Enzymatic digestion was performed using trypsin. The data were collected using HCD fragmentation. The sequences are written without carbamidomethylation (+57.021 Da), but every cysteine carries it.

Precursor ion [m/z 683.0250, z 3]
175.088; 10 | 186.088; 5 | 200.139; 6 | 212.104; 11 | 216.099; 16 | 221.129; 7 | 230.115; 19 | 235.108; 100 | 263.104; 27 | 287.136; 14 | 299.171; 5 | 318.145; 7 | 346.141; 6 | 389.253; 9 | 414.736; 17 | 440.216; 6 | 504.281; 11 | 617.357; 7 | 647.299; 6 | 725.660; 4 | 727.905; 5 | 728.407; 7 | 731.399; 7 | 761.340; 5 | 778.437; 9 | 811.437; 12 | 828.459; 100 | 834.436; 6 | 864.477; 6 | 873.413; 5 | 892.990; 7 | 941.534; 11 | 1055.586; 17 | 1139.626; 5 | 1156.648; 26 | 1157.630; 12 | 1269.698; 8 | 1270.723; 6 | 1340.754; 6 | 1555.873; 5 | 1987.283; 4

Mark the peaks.
389.253: y3 +NKK, 504.281: y4 +D, 617.357: y5 +L, 731.399: y6 +N, 828.459: y7 +P, 414.736: y7++, 941.534: y8 +L, 1055.586: y9 +N, 1156.648: y10 +T, 1269.698: y11 +L, 1340.754: y12 +A, 727.905: y13++ +N, 1555.873: y14 +T, 778.437: y14++, 892.990: y16++ +TQ, 263.104: b2 +DF, 811.437: y7-NH3, 1139.626: y10-NH3, 346.141: b3-H2O, 873.413: b8-H2O, 235.108: a2, 186.088: NA internal, 212.104: PN internal, 216.099: TN internal, 230.115: TQ internal, 287.136: TNA internal, 299.171: NAL internal, 440.216: PNLD internal, 728.407: y13++ iso1

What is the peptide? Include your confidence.
1) DFTQTNALTNLPNLDNKK - 99%

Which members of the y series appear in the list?
y3, y4, y5, y6, y7, y8, y9, y10, y11, y12, y13, y14 and y16.

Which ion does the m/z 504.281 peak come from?
mz=504.281; ion=y4; description=the last 4 residues (DNKK), charge 1+

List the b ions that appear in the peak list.
b2.